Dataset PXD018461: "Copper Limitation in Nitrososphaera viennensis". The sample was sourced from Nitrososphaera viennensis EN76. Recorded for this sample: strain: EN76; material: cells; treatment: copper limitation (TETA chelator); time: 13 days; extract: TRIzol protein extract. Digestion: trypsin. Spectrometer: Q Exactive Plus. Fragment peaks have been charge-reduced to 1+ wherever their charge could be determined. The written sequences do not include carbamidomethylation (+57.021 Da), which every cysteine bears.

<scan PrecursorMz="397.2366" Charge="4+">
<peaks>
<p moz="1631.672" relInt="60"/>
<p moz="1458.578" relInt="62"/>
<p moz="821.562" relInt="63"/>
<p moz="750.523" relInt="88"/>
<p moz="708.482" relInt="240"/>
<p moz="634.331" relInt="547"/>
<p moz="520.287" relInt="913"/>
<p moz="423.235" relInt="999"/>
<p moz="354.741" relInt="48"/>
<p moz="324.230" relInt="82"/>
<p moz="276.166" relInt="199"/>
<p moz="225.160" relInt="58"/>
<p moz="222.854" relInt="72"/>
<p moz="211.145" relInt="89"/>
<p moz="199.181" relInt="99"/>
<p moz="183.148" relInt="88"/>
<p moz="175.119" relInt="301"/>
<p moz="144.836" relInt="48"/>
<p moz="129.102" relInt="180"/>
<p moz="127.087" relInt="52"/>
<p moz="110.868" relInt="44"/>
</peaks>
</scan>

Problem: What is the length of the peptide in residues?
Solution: Peptide length = 15 residues.

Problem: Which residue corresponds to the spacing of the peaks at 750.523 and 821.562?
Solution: Here the gap is 71.039, a match for alanine (A) with its residue mass of 71.037.

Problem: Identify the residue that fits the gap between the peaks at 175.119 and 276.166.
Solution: The distance between the peaks is 101.047, which fits the residue mass of threonine (T), 101.048.

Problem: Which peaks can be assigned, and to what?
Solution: 129.102: b2 2+, 175.119: y1, 183.148: internal PI-CO, 211.145: internal PI, 276.166: y2, 324.230: internal PIL, 423.235: y3, 520.287: y4, 634.331: y6, 750.523: b7, 821.562: b8

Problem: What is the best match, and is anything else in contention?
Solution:
1. KKPILIGAMGGPFTR (0.99)

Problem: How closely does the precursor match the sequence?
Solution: A theoretical m/z of 397.2366 puts the error at -0.1 ppm.

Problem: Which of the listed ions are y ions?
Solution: y1, y2, y3, y4 and y6.

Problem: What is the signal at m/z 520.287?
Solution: m/z 520.287: y4, the last 4 residues (PFTR), charge 1+.

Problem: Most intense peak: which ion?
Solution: m/z 423.235 = y3; the last 3 residues (FTR), charge 1+.